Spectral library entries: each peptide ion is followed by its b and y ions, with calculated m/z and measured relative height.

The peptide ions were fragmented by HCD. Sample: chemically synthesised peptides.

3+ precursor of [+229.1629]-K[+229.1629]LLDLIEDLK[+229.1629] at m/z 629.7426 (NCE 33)
(294.218, 3)[b1++] (350.760, 7)[b2++] (376.276, 14)[y1+] (407.302, 17)[b3++] (464.815, 100)[b4++]
(489.360, 25)[y2+] (521.357, 40)[b5++] (577.899, 44)[b6++] (604.387, 15)[y3+] (642.421, 25)[b7++]
(699.934, 35)[b8++] (733.429, 25)[y4+] (756.476, 4)[b9++] (846.513, 7)[y5+] (959.597, 12)[y6+]
(1074.624, 3)[y7+]

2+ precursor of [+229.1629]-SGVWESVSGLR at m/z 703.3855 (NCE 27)
(175.119, 100)[y1+] (317.202, 53)[b1+] (345.224, 12)[y3+] (374.224, 18)[b2+] (432.257, 17)[y4+]
(473.292, 73)[b3+] (618.357, 98)[y6+] (659.371, 25)[b4+] (747.400, 19)[y7+] (788.414, 79)[b5+]
(875.446, 22)[b6+] (933.479, 53)[y8+] (974.514, 32)[b7+] (1061.547, 20)[b8+] (1089.569, 26)[y10+]
(1118.568, 21)[b9+] (1231.652, 23)[b10+]

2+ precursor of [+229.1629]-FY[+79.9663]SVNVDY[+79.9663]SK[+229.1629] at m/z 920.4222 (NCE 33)
(376.276, 7)[y1+] (377.239, 5)[b1+] (463.308, 3)[y2+] (620.268, 4)[b2+] (706.337, 9)[y3+]
(707.300, 3)[b3+] (806.369, 4)[b4+] (821.364, 5)[y4+] (920.412, 100)[b5+] (1019.480, 3)[b6+]
(1034.476, 5)[y6+] (1133.544, 2)[y7+] (1134.507, 7)[b7+] (1220.576, 2)[y8+]

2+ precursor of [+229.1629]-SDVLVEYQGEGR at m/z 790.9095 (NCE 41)
(175.119, 23)[y1+] (232.140, 36)[y2+] (317.202, 11)[b1+] (361.183, 3)[y3+] (418.204, 10)[y4+]
(432.229, 100)[b2+] (531.298, 52)[b3+] (546.263, 5)[y5+] (644.382, 66)[b4+] (709.326, 27)[y6+]
(743.450, 29)[b5+] (838.369, 8)[y7+] (872.493, 28)[b6+] (937.437, 10)[y8+] (1035.556, 3)[b7+]
(1050.521, 9)[y9+] (1149.590, 17)[y10+] (1264.617, 3)[y11+]

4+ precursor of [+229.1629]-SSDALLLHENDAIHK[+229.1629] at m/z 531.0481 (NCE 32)
(257.171, 100)[y2++] (313.713, 7)[y3++] (349.232, 17)[y4++] (376.276, 69)[y1+] (398.214, 34)[y8+++]
(435.909, 14)[y9+++] (463.766, 10)[y6++] (473.603, 7)[y10+++] (513.335, 93)[y2+] (519.261, 41)[b3+]
(528.288, 38)[y7++] (533.808, 10)[b8++] (590.298, 76)[b4+] (596.817, 97)[y8++] (598.330, 21)[b9++]
(626.419, 10)[y3+] (653.359, 38)[y9++] (655.351, 17)[b10++] (697.456, 7)[y4+] (703.382, 100)[b5+]
(709.901, 14)[y10++] (712.865, 55)[b11++] (748.383, 45)[b12++] (804.925, 10)[b13++] (812.483, 3)[y5+]
(816.466, 59)[b6+] (926.526, 10)[y6+] (929.551, 24)[b7+] (1055.568, 3)[y7+]

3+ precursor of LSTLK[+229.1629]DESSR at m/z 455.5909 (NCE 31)
(175.119, 23)[y1+] (201.123, 11)[b2+] (262.151, 2)[y2+] (302.171, 1)[b3+] (349.183, 19)[y3+]
(475.759, 57)[y6++] (478.226, 18)[y4+] (532.301, 38)[y7++] (582.825, 82)[y8++] (593.253, 29)[y5+]
(626.341, 100)[y9++]

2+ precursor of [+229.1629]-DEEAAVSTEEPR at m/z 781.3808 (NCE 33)
(175.119, 9)[y1+] (272.172, 100)[y2+] (345.197, 15)[b1+] (401.214, 11)[y3+] (474.240, 9)[b2+]
(530.257, 1)[y4+] (603.282, 10)[b3+] (631.305, 1)[y5+] (674.319, 8)[b4+] (718.337, 5)[y6+]
(745.357, 15)[b5+] (817.405, 3)[y7+] (844.425, 11)[b6+] (888.442, 3)[y8+] (931.457, 3)[b7+]
(959.479, 4)[y9+] (1032.505, 1)[b8+] (1088.522, 3)[y10+] (1161.547, 5)[b9+] (1217.564, 4)[y11+]
(1290.590, 11)[b10+] (1387.643, 1)[b11+]

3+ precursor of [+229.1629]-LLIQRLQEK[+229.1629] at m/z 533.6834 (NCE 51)
(253.163, 5)[y2++] (343.254, 91)[b1+] (376.276, 27)[y1+] (427.295, 3)[b5++] (456.338, 100)[b2+]
(505.318, 21)[y2+] (569.422, 37)[b3+] (572.356, 2)[y7++] (628.898, 1)[y8++] (633.377, 12)[y3+]
(697.481, 13)[b4+] (746.461, 9)[y4+]

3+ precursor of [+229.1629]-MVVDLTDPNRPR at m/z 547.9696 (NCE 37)
(175.119, 5)[y1+] (272.172, 6)[y2+] (320.188, 100)[y5++] (361.211, 8)[b1+] (428.225, 1)[y7++]
(460.279, 13)[b2+] (484.767, 15)[y8++] (542.316, 3)[y4+] (559.348, 8)[b3+] (591.815, 1)[y10++]
(639.369, 10)[y5+] (641.349, 2)[y11++] (674.374, 33)[b4+] (787.459, 6)[b5+] (888.506, 2)[b6+]
(1003.533, 16)[b7+]

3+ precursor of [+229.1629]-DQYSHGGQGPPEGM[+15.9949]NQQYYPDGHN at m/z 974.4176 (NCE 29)
(270.120, 6)[y2+] (327.141, 8)[y3+] (345.197, 6)[b1+] (430.709, 3)[b5++] (442.168, 5)[y4+]
(459.219, 6)[b6++] (473.256, 2)[b2+] (487.730, 6)[b7++] (539.221, 50)[y5+] (551.759, 15)[b8++]
(580.270, 25)[b9++] (628.797, 13)[b10++] (636.319, 4)[b3+] (702.284, 13)[y6+] (723.351, 10)[b4+]
(741.844, 10)[b12++] (770.355, 5)[b13++] (843.873, 5)[b14++] (860.410, 11)[b5+] (865.348, 4)[y7+]
(881.860, 6)[y15++] (900.894, 3)[b15++] (917.431, 5)[b6+] (964.923, 5)[b16++] (974.453, 100)[b7+]
(1028.953, 9)[b17++] (1102.511, 13)[b8+] (1110.484, 10)[b18++] (1159.533, 13)[b9+] (1192.016, 8)[b19++]
(1235.508, 2)[y10+] (1256.586, 2)[b10+] (1439.564, 2)[y12+] (1482.681, 2)[b12+] (1665.660, 1)[y14+]

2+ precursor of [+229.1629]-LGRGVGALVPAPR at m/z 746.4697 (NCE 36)
(175.119, 100)[y1+] (272.172, 41)[y2+] (343.209, 5)[y3+] (343.254, 23)[b1+] (400.276, 5)[b2+]
(440.262, 59)[y4+] (477.308, 32)[b8++] (526.843, 68)[b9++] (539.330, 14)[y5+] (546.835, 9)[y11++]
(556.377, 41)[b3+] (575.369, 36)[b10++] (610.887, 50)[b11++] (652.414, 9)[y6+] (723.451, 9)[y7+]
(780.473, 18)[y8+] (840.525, 5)[b7+] (879.541, 14)[y9+] (936.562, 100)[y10+] (953.609, 41)[b8+]
(1052.678, 91)[b9+] (1149.685, 9)[y12+] (1220.768, 50)[b11+] (1317.820, 50)[b12+]

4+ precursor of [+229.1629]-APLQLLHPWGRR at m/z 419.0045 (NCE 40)
(175.119, 20)[y1+] (287.664, 1)[y4++] (301.207, 100)[b1+] (336.190, 16)[y5++] (388.242, 2)[y3+]
(398.260, 11)[b2+] (404.720, 4)[y6++] (461.262, 2)[y7++] (511.344, 17)[b3+] (517.804, 3)[y8++]
(574.321, 3)[y4+] (639.403, 7)[b4+] (671.374, 11)[y5+] (752.487, 1)[b5+]

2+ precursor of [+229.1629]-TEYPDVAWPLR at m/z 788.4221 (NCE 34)
(175.119, 50)[y1+] (288.203, 6)[y2+] (331.218, 25)[b1+] (385.256, 27)[y3+] (460.260, 63)[b2+]
(571.335, 10)[y4+] (623.324, 43)[b3+] (642.372, 8)[y5+] (720.377, 1)[b4+] (741.441, 100)[y6+]
(835.404, 71)[b5+] (856.468, 3)[y7+] (934.472, 14)[b6+] (953.520, 27)[y8+] (1005.509, 34)[b7+]
(1116.584, 18)[y9+] (1191.588, 13)[b8+] (1245.626, 10)[y10+] (1401.725, 4)[b10+]

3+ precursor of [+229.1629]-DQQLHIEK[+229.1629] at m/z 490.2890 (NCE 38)
(345.197, 16)[b1+] (376.276, 44)[y1+] (378.234, 23)[y4++] (426.232, 34)[b5++] (434.776, 2)[y5++]
(473.256, 24)[b2+] (482.774, 4)[b6++] (505.318, 100)[y2+] (547.296, 3)[b7++] (562.835, 2)[y7++]
(601.314, 88)[b3+] (618.402, 81)[y3+] (714.398, 76)[b4+] (755.461, 23)[y4+] (851.457, 7)[b5+]
(868.545, 3)[y5+]